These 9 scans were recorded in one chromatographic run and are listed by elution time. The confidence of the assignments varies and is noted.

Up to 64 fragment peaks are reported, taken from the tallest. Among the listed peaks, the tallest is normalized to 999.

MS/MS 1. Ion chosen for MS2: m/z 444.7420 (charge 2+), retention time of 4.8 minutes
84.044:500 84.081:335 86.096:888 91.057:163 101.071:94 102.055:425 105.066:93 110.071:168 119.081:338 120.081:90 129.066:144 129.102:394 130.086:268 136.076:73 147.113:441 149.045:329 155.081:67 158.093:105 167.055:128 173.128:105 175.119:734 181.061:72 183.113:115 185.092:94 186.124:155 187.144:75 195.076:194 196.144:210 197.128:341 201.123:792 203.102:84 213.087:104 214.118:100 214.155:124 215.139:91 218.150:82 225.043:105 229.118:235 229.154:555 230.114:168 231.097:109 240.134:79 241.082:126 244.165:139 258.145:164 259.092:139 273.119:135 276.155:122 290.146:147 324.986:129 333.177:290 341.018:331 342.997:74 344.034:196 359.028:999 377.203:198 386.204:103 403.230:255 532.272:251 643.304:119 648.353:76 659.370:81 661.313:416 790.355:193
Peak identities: [(147.11, "y1 +K"), (276.16, "y2 +E"), (333.18, "y3 +G"), (659.37, "y6 +NVL"), (230.11, "b2 +TQ"), (129.10, "y1-H2O"), (130.09, "y1-NH3"), (258.15, "y2-H2O"), (213.09, "b2-NH3"), (84.04, "Imm-E-H2O"), (84.08, "Imm-K-NH3"), (86.10, "Imm-L/I"), (101.07, "Imm-Q"), (102.06, "Imm-E")]
Call: TQNVLGEK
Confidence in the match: uncertain

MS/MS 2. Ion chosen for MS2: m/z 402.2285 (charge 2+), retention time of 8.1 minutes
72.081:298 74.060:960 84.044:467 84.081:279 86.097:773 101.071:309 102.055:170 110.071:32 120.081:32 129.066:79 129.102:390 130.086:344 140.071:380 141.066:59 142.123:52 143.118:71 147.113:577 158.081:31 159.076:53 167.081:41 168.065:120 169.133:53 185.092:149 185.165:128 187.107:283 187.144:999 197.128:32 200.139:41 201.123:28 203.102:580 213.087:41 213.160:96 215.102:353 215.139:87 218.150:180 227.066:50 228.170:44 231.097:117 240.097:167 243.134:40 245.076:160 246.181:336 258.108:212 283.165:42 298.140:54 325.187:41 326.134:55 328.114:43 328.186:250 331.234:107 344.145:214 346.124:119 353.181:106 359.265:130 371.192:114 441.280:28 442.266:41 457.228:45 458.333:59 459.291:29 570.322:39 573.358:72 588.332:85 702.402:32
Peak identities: [(147.11, "y1 +K"), (246.18, "y2 +V"), (359.27, "y3 +L"), (458.33, "y4 +V"), (573.36, "y5 +D"), (702.40, "y6 +E"), (231.10, "b2 +TE"), (346.12, "b3 +D"), (129.10, "y1-H2O"), (130.09, "y1-NH3"), (228.17, "y2-H2O"), (213.09, "b2-H2O"), (328.11, "b3-H2O"), (74.06, "a1"), (203.10, "a2"), (326.13, "internal-EDV-H2O"), (328.19, "internal-DVL"), (344.15, "internal-EDV"), (457.23, "internal-EDVL"), (72.08, "Imm-V"), (84.04, "Imm-E-H2O"), (84.08, "Imm-K-NH3"), (86.10, "Imm-L/I"), (102.06, "Imm-E")]
Call: TEDVLVK
Confidence in the match: probable
PTMs: none | Molecular formula: C35H62N8O13 | Monoisotopic mass: 802.4436 Da | Backbone bonds with an ion: 6 of 6

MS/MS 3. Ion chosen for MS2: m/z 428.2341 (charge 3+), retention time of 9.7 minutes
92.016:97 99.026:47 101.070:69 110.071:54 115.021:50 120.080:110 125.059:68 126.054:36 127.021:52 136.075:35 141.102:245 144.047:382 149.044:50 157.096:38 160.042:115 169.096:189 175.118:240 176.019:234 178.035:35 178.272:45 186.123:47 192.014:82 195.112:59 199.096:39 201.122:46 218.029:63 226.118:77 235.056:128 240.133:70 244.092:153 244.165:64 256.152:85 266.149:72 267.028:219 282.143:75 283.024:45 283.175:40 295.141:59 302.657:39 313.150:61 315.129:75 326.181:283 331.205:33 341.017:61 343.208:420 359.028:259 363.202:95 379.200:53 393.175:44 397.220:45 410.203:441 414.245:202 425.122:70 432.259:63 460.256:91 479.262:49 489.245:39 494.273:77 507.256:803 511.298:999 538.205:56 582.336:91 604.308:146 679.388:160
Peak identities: [(175.12, "y1 +R"), (343.21, "y3 +PA"), (414.25, "y4 +A"), (511.30, "y5 +P"), (256.15, "y5++"), (582.34, "y6 +A"), (679.39, "y7 +P"), (313.15, "b3 +SPQ"), (410.20, "b4 +P"), (507.26, "b5 +P"), (604.31, "b6 +P"), (326.18, "y3-NH3"), (397.22, "y4-NH3"), (494.27, "y5-NH3"), (295.14, "b3-H2O"), (393.18, "b4-NH3"), (489.25, "b5-H2O"), (157.10, "a2"), (479.26, "a5"), (141.10, "internal-PA-CO"), (169.10, "internal-PA"), (195.11, "internal-PP"), (226.12, "internal-PQ"), (240.13, "internal-APA"), (266.15, "internal-PPA"), (363.20, "internal-PPPA"), (460.26, "internal-PPPPA"), (101.07, "Imm-Q")]
Call: SPQPPPPAPAPAR
Confidence in the match: secure
PTMs: none | Molecular formula: C58H91N17O16 | Monoisotopic mass: 1281.6830 Da | Backbone bonds with an ion: 9 of 12

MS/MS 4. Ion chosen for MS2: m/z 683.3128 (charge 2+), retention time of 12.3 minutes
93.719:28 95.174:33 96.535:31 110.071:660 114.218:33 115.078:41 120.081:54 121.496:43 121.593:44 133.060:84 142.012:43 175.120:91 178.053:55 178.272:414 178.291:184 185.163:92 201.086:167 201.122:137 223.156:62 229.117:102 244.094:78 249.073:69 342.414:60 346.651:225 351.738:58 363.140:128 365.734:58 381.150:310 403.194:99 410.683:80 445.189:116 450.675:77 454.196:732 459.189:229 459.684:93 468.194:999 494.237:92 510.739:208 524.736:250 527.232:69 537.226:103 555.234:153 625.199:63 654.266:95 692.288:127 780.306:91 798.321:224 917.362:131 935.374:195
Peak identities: no ion series assigned
Call: no reliable match

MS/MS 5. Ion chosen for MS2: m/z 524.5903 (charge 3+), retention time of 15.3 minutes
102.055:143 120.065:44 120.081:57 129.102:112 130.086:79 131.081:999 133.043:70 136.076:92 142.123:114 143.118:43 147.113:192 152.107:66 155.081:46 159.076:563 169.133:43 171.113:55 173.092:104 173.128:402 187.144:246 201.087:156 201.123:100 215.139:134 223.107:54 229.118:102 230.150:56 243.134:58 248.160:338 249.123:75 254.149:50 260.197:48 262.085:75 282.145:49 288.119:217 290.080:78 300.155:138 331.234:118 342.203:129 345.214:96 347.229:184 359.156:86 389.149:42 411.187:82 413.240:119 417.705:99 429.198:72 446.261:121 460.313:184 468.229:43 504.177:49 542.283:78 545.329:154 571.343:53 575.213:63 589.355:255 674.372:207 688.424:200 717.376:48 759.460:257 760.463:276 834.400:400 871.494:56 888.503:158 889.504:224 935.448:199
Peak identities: [(147.11, "y1 +K"), (248.16, "y2 +T"), (345.21, "y3 +P"), (717.38, "y6 +EDK"), (201.12, "b2 +SL"), (129.10, "y1-H2O"), (130.09, "y1-NH3"), (230.15, "y2-H2O"), (173.13, "a2"), (102.06, "Imm-E"), (120.08, "Imm-F"), (136.08, "Imm-Y")]
Call: SLEFSYQEDKPTK
Confidence in the match: probable
PTMs: none | Molecular formula: C70H106N16O25 | Monoisotopic mass: 1570.7515 Da | Backbone bonds with an ion: 5 of 12

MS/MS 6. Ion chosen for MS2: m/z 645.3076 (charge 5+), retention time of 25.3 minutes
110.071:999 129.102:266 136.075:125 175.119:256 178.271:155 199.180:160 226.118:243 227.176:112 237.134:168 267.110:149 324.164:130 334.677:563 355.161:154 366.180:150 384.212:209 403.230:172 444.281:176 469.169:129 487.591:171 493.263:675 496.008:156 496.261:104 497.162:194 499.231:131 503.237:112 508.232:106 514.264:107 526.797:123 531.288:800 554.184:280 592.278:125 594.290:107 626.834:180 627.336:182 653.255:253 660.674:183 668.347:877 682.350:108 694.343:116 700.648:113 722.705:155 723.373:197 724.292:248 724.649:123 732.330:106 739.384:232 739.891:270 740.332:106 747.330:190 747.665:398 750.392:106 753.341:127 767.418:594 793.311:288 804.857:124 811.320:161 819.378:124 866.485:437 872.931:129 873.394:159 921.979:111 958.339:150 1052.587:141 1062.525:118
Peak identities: [(175.12, "y1 +R"), (403.23, "y3 +VE"), (531.29, "y4 +Q"), (668.35, "y5 +H"), (334.68, "y5++"), (767.42, "y6 +V"), (384.21, "y6++"), (866.49, "y7 +V"), (1052.59, "y9 +SV"), (526.80, "y9++"), (626.83, "y11++ +EA"), (739.38, "y13++ +PQ"), (493.26, "y13+++"), (921.98, "y16++ +VEH"), (660.67, "y17+++ +H"), (722.71, "y19+++ +SV"), (497.16, "b4"), (554.18, "b5 +G"), (653.26, "b6 +V"), (724.29, "b7 +A"), (811.32, "b8 +S"), (740.33, "b14++"), (804.86, "b15++ +E"), (873.39, "b16++ +H"), (700.65, "b19+++ +PQE"), (753.34, "b21+++ +AS"), (819.38, "b23+++ +VV"), (514.26, "y4-NH3"), (750.39, "y6-NH3"), (682.35, "y12-NH3++"), (793.31, "b8-H2O"), (469.17, "a4"), (226.12, "internal-PQ"), (237.13, "internal-VH"), (267.11, "internal-EH"), (324.16, "internal-SVH"), (355.16, "internal-PQE"), (366.18, "internal-HVE"), (503.24, "internal-HVEH"), (110.07, "Imm-H"), (627.34, "y11++ isotope"), (739.89, "y13++ isotope")]
Call: DDEHGVASM[+15.9949]VSVHVEHPQEASVVVHQVER
Confidence in the match: secure
PTMs: oxidation on M9 | Molecular formula: C135H212N42O48S | Monoisotopic mass: 3221.5160 Da | Backbone bonds with an ion: 21 of 28

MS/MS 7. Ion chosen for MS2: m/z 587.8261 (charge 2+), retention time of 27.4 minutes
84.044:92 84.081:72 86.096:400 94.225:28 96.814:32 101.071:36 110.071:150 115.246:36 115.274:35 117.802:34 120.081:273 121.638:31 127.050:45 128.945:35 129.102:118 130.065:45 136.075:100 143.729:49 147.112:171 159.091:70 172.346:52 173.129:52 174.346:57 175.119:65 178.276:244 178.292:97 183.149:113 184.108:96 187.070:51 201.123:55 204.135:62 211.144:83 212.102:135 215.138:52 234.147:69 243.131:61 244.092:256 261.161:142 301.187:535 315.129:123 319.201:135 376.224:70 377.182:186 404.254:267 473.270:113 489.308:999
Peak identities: no ion series assigned
Call: no peptide assigned

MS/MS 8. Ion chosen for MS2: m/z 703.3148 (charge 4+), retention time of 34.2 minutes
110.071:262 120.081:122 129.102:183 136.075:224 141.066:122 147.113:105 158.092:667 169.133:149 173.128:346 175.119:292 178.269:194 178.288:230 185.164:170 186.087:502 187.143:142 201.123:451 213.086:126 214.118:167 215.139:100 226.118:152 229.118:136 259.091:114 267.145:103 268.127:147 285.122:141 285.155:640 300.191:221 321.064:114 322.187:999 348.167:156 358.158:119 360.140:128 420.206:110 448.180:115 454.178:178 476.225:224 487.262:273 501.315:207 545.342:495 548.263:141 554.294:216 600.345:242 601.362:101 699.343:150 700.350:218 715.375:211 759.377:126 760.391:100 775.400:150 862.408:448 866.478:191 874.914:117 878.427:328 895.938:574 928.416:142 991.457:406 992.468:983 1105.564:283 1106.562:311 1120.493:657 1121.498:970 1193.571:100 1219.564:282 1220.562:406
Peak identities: no ion series assigned
Call: no peptide assigned

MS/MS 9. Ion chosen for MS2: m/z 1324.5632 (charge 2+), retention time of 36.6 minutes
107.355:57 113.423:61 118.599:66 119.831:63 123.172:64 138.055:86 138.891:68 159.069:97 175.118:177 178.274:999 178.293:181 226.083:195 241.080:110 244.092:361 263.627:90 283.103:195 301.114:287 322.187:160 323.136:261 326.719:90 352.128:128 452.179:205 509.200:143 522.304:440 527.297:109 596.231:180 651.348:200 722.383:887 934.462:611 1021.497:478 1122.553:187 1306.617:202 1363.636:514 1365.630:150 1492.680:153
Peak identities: [(175.12, "y1 +R"), (322.19, "y2 +F"), (522.30, "y4 +SL"), (651.35, "y5 +E"), (722.38, "y6 +A"), (934.46, "y8 +PD"), (1021.50, "y9 +S"), (1122.55, "y10 +T"), (1306.62, "y12 +PS"), (1363.64, "y13 +G"), (1492.68, "y14 +E"), (323.14, "b3 +[-17.0265]-QPN"), (452.18, "b4 +E"), (509.20, "b5 +G"), (596.23, "b6 +S"), (226.08, "internal-NE-H2O"), (244.09, "internal-NE"), (283.10, "internal-NEG-H2O"), (301.11, "internal-NEG")]
Call: [-17.0265]-QPNEGSSSQEEEGPSTSPDAESLFR
Confidence in the match: secure
PTMs: cyclisation to pyroglutamate on the N-terminus | Molecular formula: C108H162N30O48 | Monoisotopic mass: 2647.1158 Da | Backbone bonds with an ion: 15 of 24

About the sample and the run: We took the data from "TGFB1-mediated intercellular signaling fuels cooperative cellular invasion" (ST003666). Sample species: Homo sapiens. The sample: material: conditioned medium; strain: follower subpopulation. Peptides were produced with trypsin as the protease. Acquired on Thermo Orbitrap Fusion Lumos Tribrid with HCD.